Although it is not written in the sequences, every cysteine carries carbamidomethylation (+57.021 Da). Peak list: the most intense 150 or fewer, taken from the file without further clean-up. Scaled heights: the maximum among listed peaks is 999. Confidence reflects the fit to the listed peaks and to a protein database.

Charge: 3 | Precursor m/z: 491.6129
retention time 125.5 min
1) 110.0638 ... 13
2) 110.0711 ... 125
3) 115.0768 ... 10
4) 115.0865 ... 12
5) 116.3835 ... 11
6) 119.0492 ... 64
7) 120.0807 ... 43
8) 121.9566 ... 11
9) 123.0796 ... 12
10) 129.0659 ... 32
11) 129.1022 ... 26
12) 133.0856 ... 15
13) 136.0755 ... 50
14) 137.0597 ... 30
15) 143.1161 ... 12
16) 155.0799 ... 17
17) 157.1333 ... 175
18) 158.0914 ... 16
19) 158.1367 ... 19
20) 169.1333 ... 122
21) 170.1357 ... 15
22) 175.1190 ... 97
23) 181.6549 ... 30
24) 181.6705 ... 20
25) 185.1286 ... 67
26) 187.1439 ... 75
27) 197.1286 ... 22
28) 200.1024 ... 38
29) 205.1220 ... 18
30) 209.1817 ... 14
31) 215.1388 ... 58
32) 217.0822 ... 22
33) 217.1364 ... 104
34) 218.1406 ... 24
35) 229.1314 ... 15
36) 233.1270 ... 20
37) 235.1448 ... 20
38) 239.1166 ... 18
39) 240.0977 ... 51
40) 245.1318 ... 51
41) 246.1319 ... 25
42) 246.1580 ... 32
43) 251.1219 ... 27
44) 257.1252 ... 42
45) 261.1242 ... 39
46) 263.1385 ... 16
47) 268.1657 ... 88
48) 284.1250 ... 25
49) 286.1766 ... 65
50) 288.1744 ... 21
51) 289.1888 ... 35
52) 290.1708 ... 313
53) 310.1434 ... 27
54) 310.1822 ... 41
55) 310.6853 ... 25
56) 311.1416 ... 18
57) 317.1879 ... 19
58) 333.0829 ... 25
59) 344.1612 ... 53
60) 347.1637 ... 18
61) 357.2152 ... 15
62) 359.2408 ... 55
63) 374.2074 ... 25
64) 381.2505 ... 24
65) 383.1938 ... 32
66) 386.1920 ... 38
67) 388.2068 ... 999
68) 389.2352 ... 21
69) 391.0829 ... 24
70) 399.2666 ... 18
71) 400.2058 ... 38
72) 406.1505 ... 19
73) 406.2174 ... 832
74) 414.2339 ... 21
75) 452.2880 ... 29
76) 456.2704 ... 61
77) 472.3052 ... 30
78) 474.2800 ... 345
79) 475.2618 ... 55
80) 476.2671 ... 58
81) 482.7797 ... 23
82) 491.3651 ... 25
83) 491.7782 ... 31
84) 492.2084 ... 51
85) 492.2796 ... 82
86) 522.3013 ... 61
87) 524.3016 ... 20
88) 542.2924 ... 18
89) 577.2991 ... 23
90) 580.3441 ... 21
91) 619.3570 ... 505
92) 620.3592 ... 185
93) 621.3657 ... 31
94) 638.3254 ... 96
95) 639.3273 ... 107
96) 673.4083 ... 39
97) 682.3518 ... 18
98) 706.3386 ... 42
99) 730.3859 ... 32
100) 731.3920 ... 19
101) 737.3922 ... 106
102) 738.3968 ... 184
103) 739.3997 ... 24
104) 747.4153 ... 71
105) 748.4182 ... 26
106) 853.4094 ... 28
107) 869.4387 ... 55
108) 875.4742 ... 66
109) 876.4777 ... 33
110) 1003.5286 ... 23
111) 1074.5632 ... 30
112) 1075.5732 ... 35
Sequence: ALTLAQQQPYLAR (firm, 99%)
Precursor mass error: +1.5 ppm; Explained intensity: 27%; Cleavages seen: 11 of 12; Protein's organism: Mycobacterium tuberculosis; Measured neutral mass: 1471.817 Da; Order not shown by the fragments: A1-L2
Labelled peaks:
136.0755,imm(Y)
157.1333,a2
158.0914,y1-NH3
158.1367,a2 isotope
175.1190,y1
185.1286,b2
229.1314,y2-NH3
246.1580,y2
268.1657,b3-H2O
286.1766,b3
310.1822,y5++
310.6853,y5++ isotope
359.2408,y3
374.2074,y6++
381.2505,b4-H2O
414.2339,int. TLAQ
452.2880,b5-H2O
522.3013,y4
580.3441,b6-H2O
619.3570,y5
620.3592,y5 isotope
621.3657,y5 2nd isotope
730.3859,y6-NH3
731.3920,y6-NH3 isotope
747.4153,y6
748.4182,y6 isotope
875.4742,y7
876.4777,y7 isotope
1003.5286,y8
1074.5632,y9
1075.5732,y9 isotope

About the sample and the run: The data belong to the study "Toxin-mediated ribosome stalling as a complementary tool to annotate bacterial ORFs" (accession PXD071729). Material from Mycobacterium tuberculosis H37Rv was analysed. Proteolysis was carried out with trypsin. Mass spectrometer: Orbitrap Eclipse.